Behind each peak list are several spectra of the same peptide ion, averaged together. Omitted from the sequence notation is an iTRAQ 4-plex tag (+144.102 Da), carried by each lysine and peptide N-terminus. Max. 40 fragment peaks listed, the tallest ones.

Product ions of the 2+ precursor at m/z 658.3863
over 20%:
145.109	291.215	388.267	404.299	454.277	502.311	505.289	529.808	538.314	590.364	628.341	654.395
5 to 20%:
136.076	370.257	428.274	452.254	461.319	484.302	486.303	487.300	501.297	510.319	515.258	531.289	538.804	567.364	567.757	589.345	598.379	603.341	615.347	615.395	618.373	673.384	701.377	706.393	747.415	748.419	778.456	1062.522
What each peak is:
mz,ion
291.22,y1
388.27,y2
502.31,y3
615.40,y4
778.46,y5
538.31,b3
701.38,b4
370.26,y2-H2O
484.30,y3-H2O
510.32,a3
673.38,a4
136.08,imm(Y)
145.11,intact tag
Interpretation: VFFYINPK (near certain)
Mods: only the fixed ones | Molecular formula: C61[13C]6H98N12[15N]2O13 | Share of listed intensity explained: 46% | Backbone bonds with an ion: 5 of 7

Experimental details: The biological source of the sample is Plasmodium falciparum. Precursors were fragmented using HCD.